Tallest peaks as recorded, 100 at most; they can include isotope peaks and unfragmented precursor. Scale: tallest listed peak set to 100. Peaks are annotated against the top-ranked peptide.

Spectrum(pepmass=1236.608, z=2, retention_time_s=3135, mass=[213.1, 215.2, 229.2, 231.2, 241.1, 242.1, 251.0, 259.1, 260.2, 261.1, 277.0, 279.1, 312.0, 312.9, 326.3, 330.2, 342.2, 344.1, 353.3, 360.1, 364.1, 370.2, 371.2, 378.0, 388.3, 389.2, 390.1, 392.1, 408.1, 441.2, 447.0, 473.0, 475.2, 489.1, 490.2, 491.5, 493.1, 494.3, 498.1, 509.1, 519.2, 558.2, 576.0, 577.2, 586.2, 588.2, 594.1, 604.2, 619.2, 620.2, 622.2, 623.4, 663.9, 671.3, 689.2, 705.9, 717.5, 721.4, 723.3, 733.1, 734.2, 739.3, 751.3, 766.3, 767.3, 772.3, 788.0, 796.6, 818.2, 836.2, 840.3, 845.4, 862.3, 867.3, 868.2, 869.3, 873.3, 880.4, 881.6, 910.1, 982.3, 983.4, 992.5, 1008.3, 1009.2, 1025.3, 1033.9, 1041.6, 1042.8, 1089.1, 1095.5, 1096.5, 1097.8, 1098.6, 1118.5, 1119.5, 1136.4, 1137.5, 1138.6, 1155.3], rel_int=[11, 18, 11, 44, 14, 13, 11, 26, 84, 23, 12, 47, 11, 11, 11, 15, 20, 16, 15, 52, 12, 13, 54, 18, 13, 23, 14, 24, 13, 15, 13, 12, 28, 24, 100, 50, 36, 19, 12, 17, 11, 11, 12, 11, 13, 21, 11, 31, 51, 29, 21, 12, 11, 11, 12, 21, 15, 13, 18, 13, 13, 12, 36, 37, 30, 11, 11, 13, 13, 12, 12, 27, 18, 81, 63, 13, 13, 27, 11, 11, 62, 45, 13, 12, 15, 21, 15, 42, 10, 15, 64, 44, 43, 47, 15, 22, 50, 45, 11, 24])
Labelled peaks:
490.2	y4
260.2	y2
867.3	y7
1095.5	y9
982.3	y8
619.2	y5
1136.4	b9
279.1	b2
1137.5	b9 13C
983.4	y8 13C
1096.5	y9 13C
766.3	y6
751.3	b6
493.1	b4
604.2	b5-18
475.2	b4-18
392.1	b3
389.2	y3
1119.5	b9-17
622.2	b5
862.3	b7-18
723.3	a6
1118.5	b9-18
733.1	b6-18 or y12^2+
1008.3	b8
364.1	a3
251.0	a2
Top hit: YDLTEEEKQQILDTFETEIK - confident
PTMs: none
Formula: C109H170N24O41
Monoisotopic mass: 2471.1955 Da
Share of listed intensity explained: 43%
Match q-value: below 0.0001
Protein match: Acireductone dioxygenase (mtnD, O31669)
Residues: 47-66
Taxon: Bacillus subtilis
Neutral mass: 2471.201 Da

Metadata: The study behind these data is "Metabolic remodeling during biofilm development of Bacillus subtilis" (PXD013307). The sample under study is from Bacillus subtilis subsp. subtilis NCIB 3610 = ATCC 6051 = DSM 10. Sample details: strain: NCIB 3610; material: pellicle biofilm cells; time: 28 h. Proteins were digested with trypsin. The peptide ions were fragmented by HCD. Fragments were measured at unit resolution, so match them within 0.5 m/z.